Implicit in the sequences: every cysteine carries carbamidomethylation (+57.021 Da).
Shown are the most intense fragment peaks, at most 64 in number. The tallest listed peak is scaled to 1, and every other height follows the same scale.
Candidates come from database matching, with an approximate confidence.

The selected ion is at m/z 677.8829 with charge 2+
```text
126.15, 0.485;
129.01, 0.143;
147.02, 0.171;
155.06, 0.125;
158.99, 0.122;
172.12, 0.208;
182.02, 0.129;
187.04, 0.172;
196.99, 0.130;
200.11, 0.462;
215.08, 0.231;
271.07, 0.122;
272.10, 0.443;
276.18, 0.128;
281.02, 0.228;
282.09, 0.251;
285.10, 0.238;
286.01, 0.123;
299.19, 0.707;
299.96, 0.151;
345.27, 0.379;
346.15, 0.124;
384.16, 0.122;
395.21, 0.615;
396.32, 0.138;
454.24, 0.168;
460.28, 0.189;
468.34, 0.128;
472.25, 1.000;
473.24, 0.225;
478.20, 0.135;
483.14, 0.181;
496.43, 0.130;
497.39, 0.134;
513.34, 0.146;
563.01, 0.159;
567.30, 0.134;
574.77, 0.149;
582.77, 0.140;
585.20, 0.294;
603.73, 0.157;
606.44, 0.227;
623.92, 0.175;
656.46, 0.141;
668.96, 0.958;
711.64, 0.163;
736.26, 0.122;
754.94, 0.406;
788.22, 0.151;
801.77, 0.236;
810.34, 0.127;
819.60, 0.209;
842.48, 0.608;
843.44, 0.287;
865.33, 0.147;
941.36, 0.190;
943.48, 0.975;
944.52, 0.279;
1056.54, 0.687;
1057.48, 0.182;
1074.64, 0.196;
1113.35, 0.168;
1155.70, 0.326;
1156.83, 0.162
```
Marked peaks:
y1: 147.02
y2: 276.18
y4: 472.25
y5: 585.20
y6: 656.46
y8: 842.48
y9: 943.48
y10: 1056.54
y11: 1155.70
b2: 200.11
b3: 299.19
b5: 513.34
y1-H2O: 129.01
y4-H2O: 454.24
y5-H2O: 567.30
b2-H2O: 182.02
b3-NH3: 282.09
b4-NH3: 395.21
a2: 172.12
a3: 271.07
a4 or y7-H2O 2+: 384.16
precursor-H2O 2+: 668.96
b4-NH3 iso1: 396.32
y4 iso1: 473.24
y8 iso1: 843.44
y9 iso1: 944.52
y10 iso1: 1057.48
y11 iso1: 1156.83
Candidate: QAVLTGEALPVEK
P(correct): 99%
Mods: none
Elemental formula: C60H103N15O20
Theoretical neutral mass: 1353.7504 Da
Precursor error: +0.6 ppm
Share of listed intensity explained: 58%
Precursor neutral mass: 1353.751 Da
Cleavage: one end was not made by the enzyme

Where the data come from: The digesting enzyme was trypsin. Note that the data were acquired on Orbitrap Fusion with HCD fragmentation. The fragment scans are low resolution (about ±0.5 m/z).